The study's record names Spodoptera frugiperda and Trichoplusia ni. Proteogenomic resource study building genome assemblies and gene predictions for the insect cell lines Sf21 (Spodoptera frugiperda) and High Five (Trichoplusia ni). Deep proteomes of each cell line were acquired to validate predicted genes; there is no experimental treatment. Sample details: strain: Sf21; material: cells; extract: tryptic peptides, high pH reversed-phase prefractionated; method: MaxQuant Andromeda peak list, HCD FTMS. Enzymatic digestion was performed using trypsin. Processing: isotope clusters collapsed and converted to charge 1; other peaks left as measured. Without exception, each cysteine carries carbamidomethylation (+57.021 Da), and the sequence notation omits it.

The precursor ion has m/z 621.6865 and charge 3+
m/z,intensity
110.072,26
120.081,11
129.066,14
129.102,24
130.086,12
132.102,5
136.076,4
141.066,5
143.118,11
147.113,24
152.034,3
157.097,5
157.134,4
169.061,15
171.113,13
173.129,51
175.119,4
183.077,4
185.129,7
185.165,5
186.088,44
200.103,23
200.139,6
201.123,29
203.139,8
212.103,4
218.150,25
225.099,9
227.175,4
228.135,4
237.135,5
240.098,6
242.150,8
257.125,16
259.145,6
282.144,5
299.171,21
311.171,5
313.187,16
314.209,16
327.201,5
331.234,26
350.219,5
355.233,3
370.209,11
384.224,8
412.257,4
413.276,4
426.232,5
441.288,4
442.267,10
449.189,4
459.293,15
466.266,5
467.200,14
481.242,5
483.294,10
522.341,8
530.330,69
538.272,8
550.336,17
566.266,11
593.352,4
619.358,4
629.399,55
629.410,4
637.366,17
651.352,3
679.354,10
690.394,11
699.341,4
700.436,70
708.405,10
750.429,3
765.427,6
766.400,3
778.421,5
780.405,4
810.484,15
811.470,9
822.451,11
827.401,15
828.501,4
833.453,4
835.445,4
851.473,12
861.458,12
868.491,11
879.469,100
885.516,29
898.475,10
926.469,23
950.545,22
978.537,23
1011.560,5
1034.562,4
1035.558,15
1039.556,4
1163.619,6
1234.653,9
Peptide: SLLVHSAGGGVGQAVAQLAK, probability 0.99
Modified residues: none; Formula: C81H139N25O25; Monoisotopic mass: 1862.0374 Da; Mass error: +0.1 ppm; Explained intensity: 78%; Observed mass: 1862.038 Da; Order not shown by the fragments: S1-L2
Peak identities: 110.072 = Imm-H, 129.066 = int(AG), 129.102 = y1-H2O, 130.086 = y1-NH3, 143.118 = int(AV-CO), 147.113 = y1, 157.097 = int(GV), 157.134 = int(LA-CO), 171.113 = int(AV), 173.129 = a2, 185.129 = int(LA), 186.088 = int(GQ), 200.103 = int(QA), 200.139 = y2-H2O, 201.123 = b2, 218.150 = y2, 225.099 = int(HS), 227.175 = int(LL), 237.135 = int(VH), 242.150 = int(QL), 257.125 = int(GQA), 299.171 = int(QAV), 313.187 = int(AQL), 314.209 = b3, 331.234 = y3, 350.219 = int(LVH), 370.209 = int(QAVA), 384.224 = int(AQLA), 412.257 = int(VAQL), 413.276 = b4, 442.267 = y4-NH3, 459.293 = y4, 522.341 = a5, 530.330 = y5, 550.336 = b5, 619.358 = b6-H2O, 629.399 = y6, 637.366 = b6, 690.394 = b7-H2O, 700.436 = y7, 708.405 = b7, 765.427 = b8, 811.470 = y8-NH3, 822.451 = b9, 828.501 = y8, 851.473 = a10, 861.458 = b10-H2O, 868.491 = y9-NH3, 879.469 = b10, 885.516 = y9, 950.545 = a11, 978.537 = b11, 1035.558 = b12, 1163.619 = b13, 1234.653 = b14